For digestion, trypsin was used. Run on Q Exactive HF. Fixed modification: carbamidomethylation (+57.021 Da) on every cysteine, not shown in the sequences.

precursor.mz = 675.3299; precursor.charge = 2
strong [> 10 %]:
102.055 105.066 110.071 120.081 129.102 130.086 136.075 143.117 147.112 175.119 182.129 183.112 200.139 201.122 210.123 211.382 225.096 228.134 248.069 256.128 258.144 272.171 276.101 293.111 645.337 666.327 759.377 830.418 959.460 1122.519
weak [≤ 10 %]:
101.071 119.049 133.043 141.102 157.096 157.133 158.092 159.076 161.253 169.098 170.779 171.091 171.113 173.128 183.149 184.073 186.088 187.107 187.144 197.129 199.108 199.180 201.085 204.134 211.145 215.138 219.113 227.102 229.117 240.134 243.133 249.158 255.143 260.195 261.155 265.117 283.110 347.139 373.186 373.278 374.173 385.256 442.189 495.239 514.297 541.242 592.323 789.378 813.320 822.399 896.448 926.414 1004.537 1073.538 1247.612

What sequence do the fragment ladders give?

The precursor ion at m/z 675.3299 carries charge 2+, so its neutral mass is 1348.645 Da.

In the y series, reading runs from the C-terminus and begins at water plus a proton (19.018):
y1 175.119: +156.101 = R
y2 272.171: +97.052 = P
y3 385.256: +113.085 = L/I
y4 514.297: +129.041 = E
y5 645.337: +131.040 = M
y6 759.377: +114.040 = N
y7 830.418: +71.041 = A
y8 959.460: +129.042 = E
y9 1122.519: +163.059 = Y
From the last y ion to the intact peptide (MH+): 227.13 = tentatively A + R, or L/I + N, or Q + V, order unknown

That gives {227.13}YEANMELPR; these steps do not settle the rest. Read L as L or I.

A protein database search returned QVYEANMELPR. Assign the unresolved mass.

227.13 = QV (calculated 227.127)
Peptide mass: 1348.645 Da (calculated).

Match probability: 99%
Assignments: 101.071 -> a1, 102.055 -> E immonium, 136.075 -> Y immonium, 158.092 -> y1-NH3, 175.119 -> y1, 200.139 -> a2, 210.123 -> b2-H2O, 228.134 -> b2, 255.143 -> y2-NH3, 272.171 -> y2, 373.186 -> b3-H2O, 374.173 -> b3-NH3, 385.256 -> y3, 514.297 -> y4, 645.337 -> y5, 666.327 -> precursor-H2O++, 759.377 -> y6, 830.418 -> y7, 959.460 -> y8, 1122.519 -> y9